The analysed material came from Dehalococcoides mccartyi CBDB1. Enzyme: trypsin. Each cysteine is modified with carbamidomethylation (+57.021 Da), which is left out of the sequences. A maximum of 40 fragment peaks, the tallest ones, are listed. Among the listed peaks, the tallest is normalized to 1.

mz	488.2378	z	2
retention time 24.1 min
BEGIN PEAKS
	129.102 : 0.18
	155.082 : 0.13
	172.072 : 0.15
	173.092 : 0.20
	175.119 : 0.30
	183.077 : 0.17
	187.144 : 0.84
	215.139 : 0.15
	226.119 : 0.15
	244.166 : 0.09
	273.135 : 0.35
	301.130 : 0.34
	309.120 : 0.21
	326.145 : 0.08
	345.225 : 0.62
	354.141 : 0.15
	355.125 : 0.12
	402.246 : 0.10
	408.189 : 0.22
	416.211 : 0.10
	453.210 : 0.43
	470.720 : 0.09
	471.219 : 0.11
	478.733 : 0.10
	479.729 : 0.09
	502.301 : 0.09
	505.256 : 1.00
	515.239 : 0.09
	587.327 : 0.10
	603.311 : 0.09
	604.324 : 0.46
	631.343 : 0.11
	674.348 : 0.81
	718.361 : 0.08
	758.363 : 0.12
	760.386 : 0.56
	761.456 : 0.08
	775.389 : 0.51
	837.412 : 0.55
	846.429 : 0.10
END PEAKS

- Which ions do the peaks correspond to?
  172.072 int(GN); 173.092 a2; 175.119 y1; 183.077 b2-H2O; 345.225 y3; 354.141 b4-H2O; 355.125 b4-NH3; 453.210 b5-H2O; 471.219 b5; 479.729 prec-NH3++; 505.256 y4; 604.324 y5; 718.361 y6; 758.363 y7-NH3; 775.389 y7; 846.429 y8

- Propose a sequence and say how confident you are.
  EAGNVCGLR
Certainty: high

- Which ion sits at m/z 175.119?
  Identity of m/z 175.119: y1 - the last residue (R), charge 1+.

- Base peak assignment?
  The peak at m/z 505.256 belongs to y4, i.e. the last 4 residues (CGLR), charge 1+.